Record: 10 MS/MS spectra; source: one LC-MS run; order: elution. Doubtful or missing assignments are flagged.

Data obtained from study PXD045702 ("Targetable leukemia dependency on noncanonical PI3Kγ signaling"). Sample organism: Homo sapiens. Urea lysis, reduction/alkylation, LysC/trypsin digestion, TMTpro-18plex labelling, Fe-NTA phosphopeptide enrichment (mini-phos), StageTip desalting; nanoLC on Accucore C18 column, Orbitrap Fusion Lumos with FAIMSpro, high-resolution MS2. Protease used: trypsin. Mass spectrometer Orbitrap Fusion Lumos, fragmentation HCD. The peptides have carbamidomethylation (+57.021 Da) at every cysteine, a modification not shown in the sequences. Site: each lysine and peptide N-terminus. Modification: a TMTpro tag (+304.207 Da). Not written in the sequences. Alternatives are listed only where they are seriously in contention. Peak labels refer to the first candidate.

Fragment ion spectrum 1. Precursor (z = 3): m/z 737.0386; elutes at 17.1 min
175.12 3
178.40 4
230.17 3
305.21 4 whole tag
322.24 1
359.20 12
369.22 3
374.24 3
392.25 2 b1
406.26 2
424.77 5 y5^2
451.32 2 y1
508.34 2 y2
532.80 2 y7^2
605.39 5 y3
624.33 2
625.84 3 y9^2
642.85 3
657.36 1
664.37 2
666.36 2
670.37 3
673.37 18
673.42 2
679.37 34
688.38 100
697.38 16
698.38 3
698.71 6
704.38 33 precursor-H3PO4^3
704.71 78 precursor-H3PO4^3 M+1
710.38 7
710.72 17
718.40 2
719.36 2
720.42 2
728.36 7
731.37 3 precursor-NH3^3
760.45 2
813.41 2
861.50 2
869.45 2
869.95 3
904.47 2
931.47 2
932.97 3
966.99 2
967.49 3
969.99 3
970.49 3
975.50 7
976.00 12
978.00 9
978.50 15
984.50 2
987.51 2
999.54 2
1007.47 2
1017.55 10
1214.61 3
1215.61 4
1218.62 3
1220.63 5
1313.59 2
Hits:
1. SLGS[Phospho]TEGESESRPGK (55%)
2. SLGST[Phospho]EGESESRPGK (25%)
3. S[Phospho]LGSTEGESESRPGK (10%)

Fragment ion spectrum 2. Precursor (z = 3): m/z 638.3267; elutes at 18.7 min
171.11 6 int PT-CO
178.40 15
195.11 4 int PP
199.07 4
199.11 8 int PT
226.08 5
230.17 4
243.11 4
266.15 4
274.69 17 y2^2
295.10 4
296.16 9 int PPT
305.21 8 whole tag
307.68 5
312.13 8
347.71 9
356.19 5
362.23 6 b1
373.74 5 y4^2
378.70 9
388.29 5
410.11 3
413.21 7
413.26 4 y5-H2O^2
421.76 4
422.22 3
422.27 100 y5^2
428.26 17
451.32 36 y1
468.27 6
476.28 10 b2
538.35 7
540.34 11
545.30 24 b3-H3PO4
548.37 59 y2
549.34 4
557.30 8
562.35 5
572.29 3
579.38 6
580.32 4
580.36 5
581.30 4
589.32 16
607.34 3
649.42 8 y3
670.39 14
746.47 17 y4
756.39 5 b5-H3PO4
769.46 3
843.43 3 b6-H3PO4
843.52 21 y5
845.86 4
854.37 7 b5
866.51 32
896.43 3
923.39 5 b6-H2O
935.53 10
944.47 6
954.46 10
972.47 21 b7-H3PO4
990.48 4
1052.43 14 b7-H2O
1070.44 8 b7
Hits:
1. GNS[Phospho]PNSEPPTPK (99%)

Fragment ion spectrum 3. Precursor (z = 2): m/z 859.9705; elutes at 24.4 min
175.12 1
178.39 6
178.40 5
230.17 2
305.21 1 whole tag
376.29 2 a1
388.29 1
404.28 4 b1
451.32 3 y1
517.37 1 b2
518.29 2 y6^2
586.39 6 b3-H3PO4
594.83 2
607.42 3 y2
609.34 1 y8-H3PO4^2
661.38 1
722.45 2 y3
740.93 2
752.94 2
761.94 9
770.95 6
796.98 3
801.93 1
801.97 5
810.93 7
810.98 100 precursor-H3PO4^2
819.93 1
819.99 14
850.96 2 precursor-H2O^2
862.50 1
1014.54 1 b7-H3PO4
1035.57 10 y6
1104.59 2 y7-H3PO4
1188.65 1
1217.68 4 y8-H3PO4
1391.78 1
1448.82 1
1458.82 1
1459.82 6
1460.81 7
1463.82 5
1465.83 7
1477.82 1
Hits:
1. VIS[Phospho]PSEDRK (99%)

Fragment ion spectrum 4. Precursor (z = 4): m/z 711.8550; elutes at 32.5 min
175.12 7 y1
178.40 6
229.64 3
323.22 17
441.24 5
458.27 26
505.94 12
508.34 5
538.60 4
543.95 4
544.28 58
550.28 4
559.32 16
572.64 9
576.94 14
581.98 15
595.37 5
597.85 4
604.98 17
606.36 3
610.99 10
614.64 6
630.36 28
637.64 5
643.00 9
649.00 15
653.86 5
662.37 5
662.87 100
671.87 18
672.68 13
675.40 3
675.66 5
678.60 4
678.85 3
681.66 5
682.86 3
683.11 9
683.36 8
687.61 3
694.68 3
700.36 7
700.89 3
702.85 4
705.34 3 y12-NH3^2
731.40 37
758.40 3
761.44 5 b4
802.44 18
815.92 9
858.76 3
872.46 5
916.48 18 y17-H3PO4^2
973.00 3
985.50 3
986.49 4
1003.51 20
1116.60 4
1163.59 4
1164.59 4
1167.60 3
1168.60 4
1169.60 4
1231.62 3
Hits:
1. IDDIPGLSDTSPDLSSRSSS[Phospho]RVR (10%)
2. IDDIPGLSDTSPDLSSRS[Phospho]SSRVR (10%)
3. IDDIPGLSDTSPDLSSRSS[Phospho]SRVR (10%)
4. IDDIPGLSDTSPDLSS[Phospho]RSSSRVR (5%)

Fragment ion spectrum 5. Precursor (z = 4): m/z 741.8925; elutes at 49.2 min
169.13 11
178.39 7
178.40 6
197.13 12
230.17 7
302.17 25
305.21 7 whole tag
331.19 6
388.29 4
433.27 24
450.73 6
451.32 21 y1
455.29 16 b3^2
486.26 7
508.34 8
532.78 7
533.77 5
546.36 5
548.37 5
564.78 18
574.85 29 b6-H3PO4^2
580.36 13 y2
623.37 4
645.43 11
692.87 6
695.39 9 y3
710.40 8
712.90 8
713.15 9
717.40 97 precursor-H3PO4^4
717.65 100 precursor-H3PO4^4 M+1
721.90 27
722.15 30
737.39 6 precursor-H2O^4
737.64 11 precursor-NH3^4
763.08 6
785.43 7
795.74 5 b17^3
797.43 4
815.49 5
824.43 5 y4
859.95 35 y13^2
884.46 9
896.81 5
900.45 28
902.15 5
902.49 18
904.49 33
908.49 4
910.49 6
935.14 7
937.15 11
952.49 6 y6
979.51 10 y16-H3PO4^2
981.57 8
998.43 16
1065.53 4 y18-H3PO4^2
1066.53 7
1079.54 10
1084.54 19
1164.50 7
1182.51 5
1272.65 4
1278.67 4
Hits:
1. KGDGIS[Phospho]PLREEAAGAEDEK (99%)

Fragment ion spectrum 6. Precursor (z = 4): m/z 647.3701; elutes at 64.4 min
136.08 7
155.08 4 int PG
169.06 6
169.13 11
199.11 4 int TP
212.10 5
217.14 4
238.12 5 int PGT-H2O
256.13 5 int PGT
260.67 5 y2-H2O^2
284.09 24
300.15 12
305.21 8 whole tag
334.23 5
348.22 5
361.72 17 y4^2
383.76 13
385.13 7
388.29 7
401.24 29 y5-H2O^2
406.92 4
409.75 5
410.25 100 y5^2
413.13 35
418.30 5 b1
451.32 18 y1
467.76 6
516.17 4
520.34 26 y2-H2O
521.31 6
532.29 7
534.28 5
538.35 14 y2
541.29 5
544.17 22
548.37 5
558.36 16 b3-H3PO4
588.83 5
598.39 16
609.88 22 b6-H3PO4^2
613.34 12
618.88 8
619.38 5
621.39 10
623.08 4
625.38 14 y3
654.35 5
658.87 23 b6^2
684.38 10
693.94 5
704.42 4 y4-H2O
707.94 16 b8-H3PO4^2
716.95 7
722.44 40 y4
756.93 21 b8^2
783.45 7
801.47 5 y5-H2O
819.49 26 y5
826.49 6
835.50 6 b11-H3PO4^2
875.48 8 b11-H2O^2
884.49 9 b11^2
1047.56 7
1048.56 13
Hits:
1. LAS[Phospho]PMKPVPGTPPSSK (99%)

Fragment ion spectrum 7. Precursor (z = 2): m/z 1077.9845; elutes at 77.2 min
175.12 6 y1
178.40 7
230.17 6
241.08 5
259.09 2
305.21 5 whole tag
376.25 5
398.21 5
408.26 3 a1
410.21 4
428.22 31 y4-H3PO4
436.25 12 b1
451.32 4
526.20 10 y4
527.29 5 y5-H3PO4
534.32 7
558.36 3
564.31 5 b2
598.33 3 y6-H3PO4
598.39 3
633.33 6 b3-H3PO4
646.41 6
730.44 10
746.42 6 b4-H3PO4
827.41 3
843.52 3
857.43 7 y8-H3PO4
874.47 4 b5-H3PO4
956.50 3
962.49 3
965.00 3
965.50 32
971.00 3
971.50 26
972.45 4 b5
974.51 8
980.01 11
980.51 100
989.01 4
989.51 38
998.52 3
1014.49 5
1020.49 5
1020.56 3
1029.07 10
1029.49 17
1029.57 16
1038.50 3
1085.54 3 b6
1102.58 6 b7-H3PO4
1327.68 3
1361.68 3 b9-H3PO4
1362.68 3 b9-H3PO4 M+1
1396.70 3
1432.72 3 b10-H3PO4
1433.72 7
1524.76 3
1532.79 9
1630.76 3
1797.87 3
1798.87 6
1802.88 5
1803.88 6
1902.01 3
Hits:
1. MQS[Phospho]LQLDCVAVPSS[Phospho]R (55%)
2. MQS[Phospho]LQLDCVAVPS[Phospho]SR (45%)

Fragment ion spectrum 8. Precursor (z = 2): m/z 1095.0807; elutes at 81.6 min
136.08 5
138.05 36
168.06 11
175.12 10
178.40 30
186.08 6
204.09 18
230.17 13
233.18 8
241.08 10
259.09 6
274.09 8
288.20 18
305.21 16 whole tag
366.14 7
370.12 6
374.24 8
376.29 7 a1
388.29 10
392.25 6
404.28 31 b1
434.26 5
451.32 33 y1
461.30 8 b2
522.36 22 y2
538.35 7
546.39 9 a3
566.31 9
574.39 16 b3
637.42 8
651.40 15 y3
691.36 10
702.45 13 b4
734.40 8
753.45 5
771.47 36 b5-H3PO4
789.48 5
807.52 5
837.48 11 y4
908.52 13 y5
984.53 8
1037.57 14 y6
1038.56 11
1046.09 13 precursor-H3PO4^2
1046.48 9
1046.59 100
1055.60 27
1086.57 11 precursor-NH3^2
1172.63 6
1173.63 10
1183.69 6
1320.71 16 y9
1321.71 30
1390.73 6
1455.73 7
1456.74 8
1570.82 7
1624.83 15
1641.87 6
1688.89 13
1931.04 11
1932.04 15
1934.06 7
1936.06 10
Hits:
1. VGLQS[Phospho]PSVEAWEAK (95%)

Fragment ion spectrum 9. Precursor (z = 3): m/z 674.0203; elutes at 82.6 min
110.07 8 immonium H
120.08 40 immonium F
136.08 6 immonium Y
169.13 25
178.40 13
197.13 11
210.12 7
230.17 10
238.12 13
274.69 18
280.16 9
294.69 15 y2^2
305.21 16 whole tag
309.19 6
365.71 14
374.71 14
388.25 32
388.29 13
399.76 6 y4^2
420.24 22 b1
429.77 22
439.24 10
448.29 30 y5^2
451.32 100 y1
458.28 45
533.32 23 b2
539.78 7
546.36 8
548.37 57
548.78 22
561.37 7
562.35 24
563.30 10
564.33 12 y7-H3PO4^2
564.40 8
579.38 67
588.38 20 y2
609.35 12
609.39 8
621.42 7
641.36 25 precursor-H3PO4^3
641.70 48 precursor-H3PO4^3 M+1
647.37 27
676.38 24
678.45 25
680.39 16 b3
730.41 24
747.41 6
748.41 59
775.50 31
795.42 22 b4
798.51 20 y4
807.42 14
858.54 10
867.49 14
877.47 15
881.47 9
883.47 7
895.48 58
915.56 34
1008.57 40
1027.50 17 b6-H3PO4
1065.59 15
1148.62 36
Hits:
1. DLFDYS[Phospho]PPLHK (99%)

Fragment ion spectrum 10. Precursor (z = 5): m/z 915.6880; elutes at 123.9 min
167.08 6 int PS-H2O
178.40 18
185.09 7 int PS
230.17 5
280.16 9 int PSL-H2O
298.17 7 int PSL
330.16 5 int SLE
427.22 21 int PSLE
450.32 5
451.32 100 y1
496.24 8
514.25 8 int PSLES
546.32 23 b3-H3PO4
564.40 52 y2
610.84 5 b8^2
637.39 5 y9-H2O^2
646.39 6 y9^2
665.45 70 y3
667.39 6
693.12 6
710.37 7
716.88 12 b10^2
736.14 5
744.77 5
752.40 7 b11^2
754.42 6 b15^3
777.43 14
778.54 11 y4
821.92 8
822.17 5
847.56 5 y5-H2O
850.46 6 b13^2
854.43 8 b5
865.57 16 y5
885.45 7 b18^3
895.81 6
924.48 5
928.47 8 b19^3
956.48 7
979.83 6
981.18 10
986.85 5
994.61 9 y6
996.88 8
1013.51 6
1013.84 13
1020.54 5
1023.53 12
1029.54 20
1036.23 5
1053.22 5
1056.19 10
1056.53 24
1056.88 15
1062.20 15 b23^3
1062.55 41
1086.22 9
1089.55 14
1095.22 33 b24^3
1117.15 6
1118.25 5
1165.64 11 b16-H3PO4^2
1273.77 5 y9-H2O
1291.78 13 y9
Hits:
1. TAS[Phospho]PLPLRPDAPVEKS[Phospho]PEETATQVPSLESLTLK (90%)
2. T[Phospho]ASPLPLRPDAPVEKS[Phospho]PEETATQVPSLESLTLK (5%)